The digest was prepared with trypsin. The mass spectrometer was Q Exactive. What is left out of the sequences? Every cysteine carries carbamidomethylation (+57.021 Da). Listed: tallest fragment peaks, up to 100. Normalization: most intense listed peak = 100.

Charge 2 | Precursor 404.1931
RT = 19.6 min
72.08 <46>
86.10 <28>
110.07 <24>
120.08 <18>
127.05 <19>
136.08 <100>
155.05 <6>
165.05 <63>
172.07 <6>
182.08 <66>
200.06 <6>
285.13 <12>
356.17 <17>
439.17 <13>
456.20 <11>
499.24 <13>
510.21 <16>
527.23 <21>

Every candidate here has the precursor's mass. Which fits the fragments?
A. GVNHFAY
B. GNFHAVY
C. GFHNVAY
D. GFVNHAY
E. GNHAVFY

Selected: B, GNFHAVY.

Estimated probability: 98%
Assigned peaks: immonium V at 72.08, immonium H at 110.07, immonium F at 120.08, immonium Y at 136.08, b2-NH3 at 155.05, b2 at 172.07, y1 at 182.08, int FH at 285.13, int FHA at 356.17, b4-NH3 at 439.17, b4 at 456.20, a5 at 499.24, b5-NH3 at 510.21, b5 at 527.23